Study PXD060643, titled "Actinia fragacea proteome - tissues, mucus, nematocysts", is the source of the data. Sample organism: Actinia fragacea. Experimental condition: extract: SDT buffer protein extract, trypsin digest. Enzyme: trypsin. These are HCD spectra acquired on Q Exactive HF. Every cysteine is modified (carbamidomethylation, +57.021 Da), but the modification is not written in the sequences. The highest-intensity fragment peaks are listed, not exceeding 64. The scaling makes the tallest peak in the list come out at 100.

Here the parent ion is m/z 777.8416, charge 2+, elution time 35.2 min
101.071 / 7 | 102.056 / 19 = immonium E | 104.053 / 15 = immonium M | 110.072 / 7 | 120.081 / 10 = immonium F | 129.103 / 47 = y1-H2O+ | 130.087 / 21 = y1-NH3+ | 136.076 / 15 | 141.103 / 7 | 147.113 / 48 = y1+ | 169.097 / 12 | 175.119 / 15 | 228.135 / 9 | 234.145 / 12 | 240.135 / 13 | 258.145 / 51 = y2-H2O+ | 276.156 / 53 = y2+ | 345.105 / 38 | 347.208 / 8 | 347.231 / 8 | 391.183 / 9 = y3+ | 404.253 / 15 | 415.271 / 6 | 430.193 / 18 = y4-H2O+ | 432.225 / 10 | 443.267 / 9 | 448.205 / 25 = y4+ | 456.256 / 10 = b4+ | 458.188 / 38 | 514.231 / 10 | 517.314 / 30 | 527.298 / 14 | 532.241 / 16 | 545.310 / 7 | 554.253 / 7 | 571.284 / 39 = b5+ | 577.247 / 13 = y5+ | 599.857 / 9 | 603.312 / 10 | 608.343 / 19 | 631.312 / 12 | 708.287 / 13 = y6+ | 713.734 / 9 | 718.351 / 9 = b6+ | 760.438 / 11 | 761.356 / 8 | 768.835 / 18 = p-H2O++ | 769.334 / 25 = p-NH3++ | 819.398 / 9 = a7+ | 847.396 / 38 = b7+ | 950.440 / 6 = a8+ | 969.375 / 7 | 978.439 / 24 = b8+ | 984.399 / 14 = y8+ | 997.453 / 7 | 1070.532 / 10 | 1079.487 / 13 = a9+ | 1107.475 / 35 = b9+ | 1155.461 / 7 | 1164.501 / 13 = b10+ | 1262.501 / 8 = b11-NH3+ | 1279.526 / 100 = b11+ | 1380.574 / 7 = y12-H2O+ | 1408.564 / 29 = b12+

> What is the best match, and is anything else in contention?
1) RGLEDFEMEGDEK (99%)

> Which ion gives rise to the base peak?
The signal at m/z 1279.526 corresponds to b11+, namely the first 11 residues (RGLEDFEMEGD), charge 1+.

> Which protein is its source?
Tropomyosin-2-like (LOC116301538, A0A6P8IIC1, Actinia tenebrosa), residues 88 to 100.

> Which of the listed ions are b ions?
b4, b5, b6, b7, b8, b9, b10, b11 and b12.

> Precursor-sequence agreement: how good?
A theoretical m/z of 777.8407 puts the error at +1.2 ppm.